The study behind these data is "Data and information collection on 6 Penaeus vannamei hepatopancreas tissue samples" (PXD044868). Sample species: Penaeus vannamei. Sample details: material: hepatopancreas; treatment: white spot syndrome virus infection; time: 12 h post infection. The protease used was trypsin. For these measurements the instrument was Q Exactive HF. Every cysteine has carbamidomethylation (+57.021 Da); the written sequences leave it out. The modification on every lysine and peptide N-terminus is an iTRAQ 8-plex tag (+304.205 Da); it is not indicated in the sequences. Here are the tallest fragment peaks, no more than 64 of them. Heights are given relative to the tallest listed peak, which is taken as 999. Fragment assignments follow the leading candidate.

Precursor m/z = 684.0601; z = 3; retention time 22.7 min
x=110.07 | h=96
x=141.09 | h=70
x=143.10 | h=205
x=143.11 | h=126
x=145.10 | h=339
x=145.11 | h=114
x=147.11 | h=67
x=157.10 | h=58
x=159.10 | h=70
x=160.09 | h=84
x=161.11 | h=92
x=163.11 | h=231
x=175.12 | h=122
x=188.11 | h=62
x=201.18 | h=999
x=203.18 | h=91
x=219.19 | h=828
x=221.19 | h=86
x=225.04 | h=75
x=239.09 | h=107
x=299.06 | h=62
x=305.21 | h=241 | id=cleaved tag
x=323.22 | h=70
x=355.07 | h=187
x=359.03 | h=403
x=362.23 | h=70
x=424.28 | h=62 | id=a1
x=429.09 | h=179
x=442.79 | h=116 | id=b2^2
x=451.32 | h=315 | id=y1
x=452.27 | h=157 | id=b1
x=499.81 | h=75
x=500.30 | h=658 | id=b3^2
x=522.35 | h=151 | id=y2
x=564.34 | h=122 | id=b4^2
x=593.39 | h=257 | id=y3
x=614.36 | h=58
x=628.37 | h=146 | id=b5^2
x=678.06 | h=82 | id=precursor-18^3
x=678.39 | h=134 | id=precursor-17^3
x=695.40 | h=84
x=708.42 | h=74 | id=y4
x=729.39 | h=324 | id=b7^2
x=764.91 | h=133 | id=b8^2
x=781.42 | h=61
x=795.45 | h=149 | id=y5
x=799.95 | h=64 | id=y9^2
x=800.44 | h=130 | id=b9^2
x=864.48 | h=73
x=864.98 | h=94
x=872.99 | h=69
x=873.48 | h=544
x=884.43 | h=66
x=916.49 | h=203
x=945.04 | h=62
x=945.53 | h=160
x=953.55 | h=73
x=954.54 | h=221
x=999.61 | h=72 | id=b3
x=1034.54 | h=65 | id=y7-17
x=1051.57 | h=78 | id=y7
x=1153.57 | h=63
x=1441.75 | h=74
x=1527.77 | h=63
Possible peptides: {"FKDQQSDAAK": 0.99}
Modified residues: only the fixed ones
Chemical formula: C69[13C]21H148N23[15N]3O27
Intensity explained: 34%
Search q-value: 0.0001
Peptide ends: one end was not made by the enzyme